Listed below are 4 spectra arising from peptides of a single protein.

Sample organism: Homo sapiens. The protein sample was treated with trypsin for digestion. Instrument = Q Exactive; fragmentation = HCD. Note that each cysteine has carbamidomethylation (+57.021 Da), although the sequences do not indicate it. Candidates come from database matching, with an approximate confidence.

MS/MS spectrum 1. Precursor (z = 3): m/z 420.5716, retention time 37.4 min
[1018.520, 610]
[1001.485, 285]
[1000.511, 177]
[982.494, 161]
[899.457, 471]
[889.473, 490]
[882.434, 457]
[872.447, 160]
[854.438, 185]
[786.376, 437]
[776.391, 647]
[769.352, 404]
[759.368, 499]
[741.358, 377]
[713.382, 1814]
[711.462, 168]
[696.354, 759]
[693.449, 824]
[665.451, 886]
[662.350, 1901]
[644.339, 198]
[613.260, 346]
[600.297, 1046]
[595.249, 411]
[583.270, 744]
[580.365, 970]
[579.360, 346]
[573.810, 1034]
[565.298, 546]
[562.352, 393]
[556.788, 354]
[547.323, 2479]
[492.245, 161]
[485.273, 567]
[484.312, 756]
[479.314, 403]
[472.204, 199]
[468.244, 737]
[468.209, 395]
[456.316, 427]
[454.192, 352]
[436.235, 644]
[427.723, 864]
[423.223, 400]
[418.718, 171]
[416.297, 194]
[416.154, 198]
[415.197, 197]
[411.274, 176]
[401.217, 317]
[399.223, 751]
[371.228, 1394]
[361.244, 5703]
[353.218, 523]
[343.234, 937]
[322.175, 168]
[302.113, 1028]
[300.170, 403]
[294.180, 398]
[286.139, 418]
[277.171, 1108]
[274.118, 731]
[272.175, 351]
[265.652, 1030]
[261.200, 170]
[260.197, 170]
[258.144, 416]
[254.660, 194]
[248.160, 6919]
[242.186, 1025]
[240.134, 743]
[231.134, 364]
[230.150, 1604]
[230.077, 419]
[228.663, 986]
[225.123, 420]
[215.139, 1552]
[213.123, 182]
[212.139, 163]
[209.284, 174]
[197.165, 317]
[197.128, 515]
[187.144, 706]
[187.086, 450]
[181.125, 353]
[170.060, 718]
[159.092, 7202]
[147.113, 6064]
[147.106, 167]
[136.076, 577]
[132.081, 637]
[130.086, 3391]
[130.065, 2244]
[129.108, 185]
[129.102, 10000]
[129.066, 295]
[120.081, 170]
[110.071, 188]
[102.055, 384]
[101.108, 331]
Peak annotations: {"y1": 147.113, "y2": 248.160, "y3": 361.244, "y3++": 181.125, "y4": 547.323, "y5": 662.350, "y6": 776.391, "y7": 889.473, "y8": 1018.520, "y9++": 573.810, "b2": 242.186, "b3": 371.228, "b4": 484.312, "b6": 713.382, "b7": 899.457, "y1-H2O": 129.102, "y1-NH3": 130.086, "y2-H2O": 230.150, "y2-NH3": 231.134, "y4-NH3++": 265.652, "y5-H2O": 644.339, "y6-NH3": 759.368, "y7-NH3": 872.447, "y7-H2O++": 436.235, "y8-H2O": 1000.511, "y8-NH3": 1001.485, "y9-NH3++": 565.298, "b3-H2O": 353.218, "b6-NH3": 696.354, "b7-NH3": 882.434, "a3": 343.234, "a4": 456.316, "internal LT-CO": 187.144, "internal LT-H2O": 197.128, "internal LT": 215.139, "internal ND": 230.077, "internal KE-H2O": 240.134, "internal KE": 258.144, "internal WL-CO": 272.175, "internal DW-CO": 274.118, "internal WL": 300.170, "internal DW": 302.113, "internal WLT": 401.217, "internal DWL": 415.197, "internal NDW": 416.154, "internal ELND": 472.204, "internal KELN": 485.273, "imm K": 101.108, "imm E": 102.055, "imm W": 159.092}
Sequence: LKELNDWLTK
Probability correct: 99%

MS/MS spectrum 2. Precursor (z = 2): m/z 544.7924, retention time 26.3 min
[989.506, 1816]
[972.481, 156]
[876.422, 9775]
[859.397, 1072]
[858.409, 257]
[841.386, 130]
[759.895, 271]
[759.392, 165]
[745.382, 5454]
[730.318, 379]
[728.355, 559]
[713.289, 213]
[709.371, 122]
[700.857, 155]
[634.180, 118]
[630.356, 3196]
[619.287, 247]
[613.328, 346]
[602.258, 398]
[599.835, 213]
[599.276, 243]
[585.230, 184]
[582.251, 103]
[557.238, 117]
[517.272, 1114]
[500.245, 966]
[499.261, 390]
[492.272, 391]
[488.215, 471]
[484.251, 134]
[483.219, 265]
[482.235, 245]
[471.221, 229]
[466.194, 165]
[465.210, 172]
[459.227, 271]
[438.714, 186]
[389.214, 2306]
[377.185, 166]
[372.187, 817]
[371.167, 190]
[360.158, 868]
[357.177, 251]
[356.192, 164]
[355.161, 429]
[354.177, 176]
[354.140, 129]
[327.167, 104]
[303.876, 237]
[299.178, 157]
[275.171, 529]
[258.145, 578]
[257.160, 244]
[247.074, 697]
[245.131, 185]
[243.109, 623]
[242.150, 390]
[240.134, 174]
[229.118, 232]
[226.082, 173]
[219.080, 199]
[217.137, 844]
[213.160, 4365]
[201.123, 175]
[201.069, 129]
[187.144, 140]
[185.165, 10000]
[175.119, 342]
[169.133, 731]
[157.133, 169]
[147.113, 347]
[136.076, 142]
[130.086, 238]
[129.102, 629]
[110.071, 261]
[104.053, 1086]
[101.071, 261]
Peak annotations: {"y1": 147.113, "y2": 275.171, "y3": 389.214, "y4": 517.272, "y5": 630.356, "y6": 745.382, "y7": 876.422, "y7++": 438.714, "y8": 989.506, "b2": 213.160, "b4": 459.227, "y1-H2O": 129.102, "y1-NH3": 130.086, "y2-H2O": 257.160, "y2-NH3": 258.145, "y3-NH3": 372.187, "y4-H2O": 499.261, "y4-NH3": 500.245, "y5-NH3": 613.328, "y6-NH3": 728.355, "y7-H2O": 858.409, "y7-NH3": 859.397, "y8-NH3": 972.481, "a2": 185.165, "internal DL-CO": 201.123, "internal LM-CO": 217.137, "internal MD-CO": 219.080, "internal DL": 229.118, "internal LQ": 242.150, "internal QN": 243.109, "internal LM": 245.131, "internal MD": 247.074, "internal LQN": 356.192, "internal DLQ": 357.177, "internal LMD": 360.158, "internal QNQ": 371.167, "internal DLQN": 471.221, "internal LQNQ": 484.251, "internal MDLQ": 488.215, "imm Q": 101.071, "imm M": 104.053}
Sequence: VLMDLQNQK
Probability correct: 99%

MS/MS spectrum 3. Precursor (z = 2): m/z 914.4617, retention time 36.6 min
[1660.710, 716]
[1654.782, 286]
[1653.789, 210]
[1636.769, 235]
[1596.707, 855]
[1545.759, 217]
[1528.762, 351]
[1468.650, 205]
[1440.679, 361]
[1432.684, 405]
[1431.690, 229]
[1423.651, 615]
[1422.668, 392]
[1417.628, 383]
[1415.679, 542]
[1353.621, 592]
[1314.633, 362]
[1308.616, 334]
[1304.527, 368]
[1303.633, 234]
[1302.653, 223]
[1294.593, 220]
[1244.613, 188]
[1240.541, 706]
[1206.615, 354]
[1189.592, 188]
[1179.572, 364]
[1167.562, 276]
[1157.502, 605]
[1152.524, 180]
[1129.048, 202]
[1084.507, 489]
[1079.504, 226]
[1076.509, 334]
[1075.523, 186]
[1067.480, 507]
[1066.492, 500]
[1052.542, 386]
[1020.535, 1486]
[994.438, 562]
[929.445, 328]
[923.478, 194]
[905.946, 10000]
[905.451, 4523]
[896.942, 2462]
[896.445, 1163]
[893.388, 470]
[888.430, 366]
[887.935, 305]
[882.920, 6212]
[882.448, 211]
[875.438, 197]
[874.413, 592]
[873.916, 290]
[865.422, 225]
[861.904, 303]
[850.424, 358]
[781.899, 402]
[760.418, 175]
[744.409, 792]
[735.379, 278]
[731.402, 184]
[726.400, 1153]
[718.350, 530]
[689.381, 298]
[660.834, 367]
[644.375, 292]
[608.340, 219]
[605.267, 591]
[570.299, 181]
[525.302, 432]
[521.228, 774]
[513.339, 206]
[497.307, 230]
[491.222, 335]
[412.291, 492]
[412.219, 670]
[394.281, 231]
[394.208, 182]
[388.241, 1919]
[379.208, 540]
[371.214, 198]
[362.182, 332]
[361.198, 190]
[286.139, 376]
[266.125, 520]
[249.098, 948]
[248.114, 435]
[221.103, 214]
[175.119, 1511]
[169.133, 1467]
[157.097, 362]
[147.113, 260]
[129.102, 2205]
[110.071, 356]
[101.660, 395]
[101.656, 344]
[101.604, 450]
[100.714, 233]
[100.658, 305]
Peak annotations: {"y1": 175.119, "y3": 388.241, "y6": 744.409, "y10": 1206.615, "y11++": 660.834, "y13++": 781.899, "y14++": 850.424, "b2": 266.125, "b3": 379.208, "b6": 735.379, "b7": 882.448, "b9": 1084.507, "b12": 1440.679, "b14": 1653.789, "y3-NH3": 371.214, "y6-H2O": 726.400, "y8-NH3": 929.445, "y9-H2O": 1075.523, "y9-NH3": 1076.509, "y10-NH3": 1189.592, "y11-H2O": 1302.653, "y11-NH3": 1303.633, "y12-H2O": 1431.690, "y12-NH3": 1432.684, "y13-NH3": 1545.759, "b2-H2O": 248.114, "b2-NH3": 249.098, "b3-H2O": 361.198, "b3-NH3": 362.182, "b4-NH3": 491.222, "b5-NH3": 605.267, "b6-NH3": 718.350, "b7-NH3": 865.422, "b9-H2O": 1066.492, "b9-NH3": 1067.480, "b10-H2O": 1179.572, "b11-NH3": 1308.616, "b12-H2O": 1422.668, "b12-NH3": 1423.651, "b14-NH3": 1636.769, "precursor-H2O++": 905.451, "precursor-NH3++": 905.946, "imm H": 110.071, "b14 isotope": 1654.782}
Sequence: QHIENLFSDLQDGRR
Probability correct: 99%

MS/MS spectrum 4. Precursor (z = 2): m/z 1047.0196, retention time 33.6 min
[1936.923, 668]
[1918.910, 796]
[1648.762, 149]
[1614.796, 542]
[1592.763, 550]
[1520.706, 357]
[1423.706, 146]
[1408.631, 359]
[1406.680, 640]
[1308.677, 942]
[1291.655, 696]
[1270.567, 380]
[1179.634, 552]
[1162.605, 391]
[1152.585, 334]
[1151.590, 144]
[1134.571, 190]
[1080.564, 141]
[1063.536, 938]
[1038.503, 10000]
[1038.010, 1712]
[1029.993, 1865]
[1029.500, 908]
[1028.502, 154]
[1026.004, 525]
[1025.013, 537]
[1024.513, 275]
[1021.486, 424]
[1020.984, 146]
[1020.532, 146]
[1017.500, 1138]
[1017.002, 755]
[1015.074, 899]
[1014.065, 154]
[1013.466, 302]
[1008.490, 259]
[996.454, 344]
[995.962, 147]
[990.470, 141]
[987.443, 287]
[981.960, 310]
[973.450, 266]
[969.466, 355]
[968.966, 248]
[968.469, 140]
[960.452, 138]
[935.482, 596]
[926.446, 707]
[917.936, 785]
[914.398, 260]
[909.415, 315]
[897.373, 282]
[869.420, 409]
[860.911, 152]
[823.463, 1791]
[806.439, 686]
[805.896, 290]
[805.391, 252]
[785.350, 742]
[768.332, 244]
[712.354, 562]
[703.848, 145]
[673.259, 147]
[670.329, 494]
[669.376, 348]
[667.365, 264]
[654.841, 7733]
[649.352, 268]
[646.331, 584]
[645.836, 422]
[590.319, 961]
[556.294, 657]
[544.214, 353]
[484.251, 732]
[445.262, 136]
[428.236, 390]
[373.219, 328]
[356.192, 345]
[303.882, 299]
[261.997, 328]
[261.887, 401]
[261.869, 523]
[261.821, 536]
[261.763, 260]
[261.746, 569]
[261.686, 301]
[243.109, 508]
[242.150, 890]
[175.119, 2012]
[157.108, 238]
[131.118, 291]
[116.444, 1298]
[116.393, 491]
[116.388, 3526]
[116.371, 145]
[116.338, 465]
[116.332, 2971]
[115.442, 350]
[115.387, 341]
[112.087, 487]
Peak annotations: {"y1": 175.119, "y3": 445.262, "y6": 823.463, "y8": 1080.564, "y9": 1179.634, "y9++": 590.319, "y10": 1308.677, "y10++": 654.841, "y11": 1423.706, "y11++": 712.354, "y12++": 805.391, "y13++": 869.420, "y14++": 926.446, "y15++": 990.470, "b2": 242.150, "b3": 356.192, "b4": 484.251, "b5": 670.329, "b6": 785.350, "b7": 914.398, "b8": 1013.466, "b10": 1270.567, "b12": 1520.706, "b13": 1648.762, "b15": 1918.910, "y1-H2O": 157.108, "y3-NH3": 428.236, "y4-NH3": 556.294, "y5-NH3": 669.376, "y6-NH3": 806.439, "y7-NH3": 935.482, "y8-NH3": 1063.536, "y9-NH3": 1162.605, "y10-NH3": 1291.655, "y10-H2O++": 645.836, "y10-NH3++": 646.331, "y11-NH3": 1406.680, "y11-NH3++": 703.848, "y12-NH3": 1592.763, "y13-NH3++": 860.911, "y14-NH3++": 917.936, "y15-NH3++": 981.960, "b6-NH3": 768.332, "b7-NH3": 897.373, "precursor-H2O++": 1038.010, "precursor-NH3++": 1038.503, "internal QN": 243.109, "internal NQWD": 544.214, "imm R-NH3": 112.087, "y12++ isotope": 805.896}
Sequence: IQNQWDEVQEHLQNRR
Probability correct: 99%

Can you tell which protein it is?
Dystrophin (DMD, P11532).